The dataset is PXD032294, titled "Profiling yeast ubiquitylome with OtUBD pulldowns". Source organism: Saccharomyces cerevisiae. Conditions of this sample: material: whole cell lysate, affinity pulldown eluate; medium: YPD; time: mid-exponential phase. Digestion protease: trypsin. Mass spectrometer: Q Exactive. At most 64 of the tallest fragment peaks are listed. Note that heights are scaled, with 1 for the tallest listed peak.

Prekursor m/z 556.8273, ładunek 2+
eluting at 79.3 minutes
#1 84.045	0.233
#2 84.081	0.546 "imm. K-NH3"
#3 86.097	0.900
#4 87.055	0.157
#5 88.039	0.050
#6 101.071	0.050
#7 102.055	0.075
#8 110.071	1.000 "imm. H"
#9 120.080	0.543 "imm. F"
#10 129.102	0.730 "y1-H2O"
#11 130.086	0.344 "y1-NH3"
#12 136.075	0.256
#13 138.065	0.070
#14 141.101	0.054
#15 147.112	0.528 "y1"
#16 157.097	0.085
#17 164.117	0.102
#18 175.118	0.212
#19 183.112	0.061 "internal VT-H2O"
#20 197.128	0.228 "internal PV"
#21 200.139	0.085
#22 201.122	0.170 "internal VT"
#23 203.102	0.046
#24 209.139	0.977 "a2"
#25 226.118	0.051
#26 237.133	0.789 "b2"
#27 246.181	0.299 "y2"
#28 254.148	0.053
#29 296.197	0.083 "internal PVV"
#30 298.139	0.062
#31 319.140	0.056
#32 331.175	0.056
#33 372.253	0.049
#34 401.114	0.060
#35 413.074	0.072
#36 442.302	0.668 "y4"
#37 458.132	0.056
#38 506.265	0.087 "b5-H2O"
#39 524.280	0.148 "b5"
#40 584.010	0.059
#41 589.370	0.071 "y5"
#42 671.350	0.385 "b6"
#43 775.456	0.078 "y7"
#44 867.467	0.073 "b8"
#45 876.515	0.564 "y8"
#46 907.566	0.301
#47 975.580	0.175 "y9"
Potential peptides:
- HVTSVFPVVK: firm, 99%
Modified residues: none
Molecular formula: C53H85N13O13
Calculated mass: 1111.6390 Da
Precursor error: +1.0 ppm
Protein: THO complex subunit 2 (THO2, P53552)
Species: Saccharomyces cerevisiae
Measured neutral mass: 1111.640 Da